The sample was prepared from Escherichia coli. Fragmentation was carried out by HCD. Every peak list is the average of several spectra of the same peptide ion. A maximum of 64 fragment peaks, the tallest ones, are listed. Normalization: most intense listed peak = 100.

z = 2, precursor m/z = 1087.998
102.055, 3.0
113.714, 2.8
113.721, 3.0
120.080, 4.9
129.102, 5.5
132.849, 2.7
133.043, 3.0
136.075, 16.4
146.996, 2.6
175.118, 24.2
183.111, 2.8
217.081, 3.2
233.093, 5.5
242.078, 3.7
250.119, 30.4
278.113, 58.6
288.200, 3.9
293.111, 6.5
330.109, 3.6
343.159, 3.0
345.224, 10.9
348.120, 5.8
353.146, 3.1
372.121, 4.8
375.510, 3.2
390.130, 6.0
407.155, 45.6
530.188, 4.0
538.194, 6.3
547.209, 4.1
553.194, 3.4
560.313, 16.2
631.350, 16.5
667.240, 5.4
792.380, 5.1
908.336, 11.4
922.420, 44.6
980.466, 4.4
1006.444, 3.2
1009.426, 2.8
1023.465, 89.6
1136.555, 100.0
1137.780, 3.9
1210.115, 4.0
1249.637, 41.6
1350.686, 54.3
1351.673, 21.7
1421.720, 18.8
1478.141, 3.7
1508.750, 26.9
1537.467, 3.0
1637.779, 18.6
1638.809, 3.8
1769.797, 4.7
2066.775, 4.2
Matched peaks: 175.118 -> y_1; 288.200 -> y_2; 345.224 -> y_3; 560.313 -> y_5; 631.350 -> y_6; 922.420 -> y_8; 1023.465 -> y_9; 1136.555 -> y_10; 1249.637 -> y_11; 1350.686 -> y_12; 1421.720 -> y_13; 1508.750 -> y_14; 1637.779 -> y_15; 278.113 -> b_2; 407.155 -> b_3; 538.194 -> b_4; 667.240 -> b_5; 1006.444 -> y_9-NH3; 390.130 -> b_3-NH3; 908.336 -> b_8-H2O; 250.119 -> a_2; 217.081 -> internal ES; 233.093 -> internal TM; 293.111 -> internal YE; 330.109 -> internal MES-H2O; 348.120 -> internal MES; 553.194 -> internal YEME; 102.055 -> Imm-E; 133.043 -> Imm-C(cam); 136.075 -> Imm-Y; 1351.673 -> y_12 13C; 1638.809 -> y_15 13C
Putative peptide: NYEMESATLLTMC(cam)ASQGLR (confidence 99%)
Modified residues: carbamidomethylation on C13; Formula: C89H147N25O32S3; Bond coverage: 15 of 18; From protein: Uridine phosphorylase (udp, P12758); Residues: 194-212